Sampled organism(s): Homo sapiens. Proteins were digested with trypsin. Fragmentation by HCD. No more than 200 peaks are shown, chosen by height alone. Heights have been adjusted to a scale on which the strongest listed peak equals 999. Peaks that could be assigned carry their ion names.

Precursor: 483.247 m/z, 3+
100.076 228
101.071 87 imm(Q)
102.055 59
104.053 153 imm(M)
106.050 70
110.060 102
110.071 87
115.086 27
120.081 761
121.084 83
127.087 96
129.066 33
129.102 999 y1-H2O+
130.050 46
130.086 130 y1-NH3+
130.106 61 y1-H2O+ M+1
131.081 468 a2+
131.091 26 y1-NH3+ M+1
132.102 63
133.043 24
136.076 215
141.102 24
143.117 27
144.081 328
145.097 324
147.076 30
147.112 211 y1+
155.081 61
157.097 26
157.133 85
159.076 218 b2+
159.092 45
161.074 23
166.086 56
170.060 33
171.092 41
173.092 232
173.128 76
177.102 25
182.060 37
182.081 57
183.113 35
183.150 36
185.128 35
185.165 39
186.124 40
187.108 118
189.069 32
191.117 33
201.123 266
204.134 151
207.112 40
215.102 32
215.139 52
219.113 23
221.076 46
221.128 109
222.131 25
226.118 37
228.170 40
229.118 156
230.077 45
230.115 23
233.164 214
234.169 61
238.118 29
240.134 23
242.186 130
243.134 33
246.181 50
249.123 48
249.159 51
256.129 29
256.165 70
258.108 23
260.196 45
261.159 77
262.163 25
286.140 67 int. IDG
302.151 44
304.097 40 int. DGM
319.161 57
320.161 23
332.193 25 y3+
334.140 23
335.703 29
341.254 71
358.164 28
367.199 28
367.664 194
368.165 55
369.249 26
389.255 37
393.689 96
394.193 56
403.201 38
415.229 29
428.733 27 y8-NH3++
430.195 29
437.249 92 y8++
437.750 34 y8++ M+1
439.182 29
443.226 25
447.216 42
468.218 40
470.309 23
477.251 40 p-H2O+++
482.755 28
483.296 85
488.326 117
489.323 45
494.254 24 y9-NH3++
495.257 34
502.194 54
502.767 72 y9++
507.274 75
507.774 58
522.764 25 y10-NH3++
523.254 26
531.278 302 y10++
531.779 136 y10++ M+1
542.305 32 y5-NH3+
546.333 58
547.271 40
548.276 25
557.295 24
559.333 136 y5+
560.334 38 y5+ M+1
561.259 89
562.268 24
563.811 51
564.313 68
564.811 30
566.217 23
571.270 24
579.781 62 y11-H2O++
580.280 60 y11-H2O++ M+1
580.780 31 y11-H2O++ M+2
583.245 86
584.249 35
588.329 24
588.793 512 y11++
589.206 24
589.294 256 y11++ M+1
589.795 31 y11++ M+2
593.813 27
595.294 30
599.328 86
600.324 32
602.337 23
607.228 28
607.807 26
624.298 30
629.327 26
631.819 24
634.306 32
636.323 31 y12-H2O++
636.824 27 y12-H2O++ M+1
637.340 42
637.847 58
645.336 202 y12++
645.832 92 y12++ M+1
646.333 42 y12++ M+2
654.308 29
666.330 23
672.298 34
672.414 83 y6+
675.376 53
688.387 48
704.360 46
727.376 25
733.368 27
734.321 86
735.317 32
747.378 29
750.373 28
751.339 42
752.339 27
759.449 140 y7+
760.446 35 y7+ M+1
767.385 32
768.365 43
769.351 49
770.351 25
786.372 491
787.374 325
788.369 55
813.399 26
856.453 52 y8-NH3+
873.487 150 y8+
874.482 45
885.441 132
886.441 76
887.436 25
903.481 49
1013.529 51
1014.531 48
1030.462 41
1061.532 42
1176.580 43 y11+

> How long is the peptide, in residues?
Residue count: 14.

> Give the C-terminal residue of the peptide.
K, that is, lysine.

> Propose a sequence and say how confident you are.
1. SAIDGMNSIARGQK [0.98]